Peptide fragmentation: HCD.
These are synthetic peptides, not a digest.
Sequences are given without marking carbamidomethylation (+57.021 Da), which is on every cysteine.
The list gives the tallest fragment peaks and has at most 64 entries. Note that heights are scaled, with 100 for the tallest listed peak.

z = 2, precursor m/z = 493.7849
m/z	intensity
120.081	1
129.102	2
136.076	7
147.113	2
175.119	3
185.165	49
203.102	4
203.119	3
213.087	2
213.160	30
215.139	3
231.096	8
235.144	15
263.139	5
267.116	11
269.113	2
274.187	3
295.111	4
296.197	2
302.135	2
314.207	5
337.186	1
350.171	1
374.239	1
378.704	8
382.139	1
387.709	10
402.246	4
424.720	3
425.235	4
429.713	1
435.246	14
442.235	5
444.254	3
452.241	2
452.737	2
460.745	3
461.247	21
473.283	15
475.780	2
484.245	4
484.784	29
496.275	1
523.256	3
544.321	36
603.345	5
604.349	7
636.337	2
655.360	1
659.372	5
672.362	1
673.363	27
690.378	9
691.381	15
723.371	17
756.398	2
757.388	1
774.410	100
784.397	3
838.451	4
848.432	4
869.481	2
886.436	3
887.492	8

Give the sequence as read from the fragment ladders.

The precursor appears at m/z 493.7849 with charge 2+; its neutral mass is 985.555 Da.

y series from the C-terminal end, starting value H2O + H+ (19.018):
y1 175.119: +156.101 = R
y2 274.187: +99.068 = V
y3 402.246: +128.059 = Q
y4 473.283: +71.037 = A
y5 544.321: +71.038 = A
y6 673.363: +129.042 = E
y7 774.410: +101.047 = T
y8 887.492: +113.082 = L/I
From the last y ion up to MH+: 99.07 = V

b series | from N-terminus | start H+ (1.007):
b2 213.160: +212.153 = a gap that may be L/I + V (this step gives no order)
b3 314.207: +101.047 = T

Matched to VLTEAAQVR, 985.556 Da calc. The mass differences alone cannot distinguish L from I.

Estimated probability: 0.99
Identified fragments: 175.119: y1; 185.165: a2; 203.102: TE-CO internal; 213.087: TE-H2O internal; 213.160: b2; 215.139: LT internal; 231.096: TE internal; 274.187: y2; 296.197: b3-H2O; 302.135: TEA internal; 314.207: b3; 337.186: y6++; 378.704: y7-H2O++; 387.709: y7++; 402.246: y3; 425.235: b4-H2O; 435.246: y8-H2O++; 444.254: y8++; 473.283: y4; 484.784: precursor-H2O++; 496.275: b5-H2O; 544.321: y5; 673.363: y6; 756.398: y7-H2O; 757.388: y7-NH3; 774.410: y7; 869.481: y8-H2O; 887.492: y8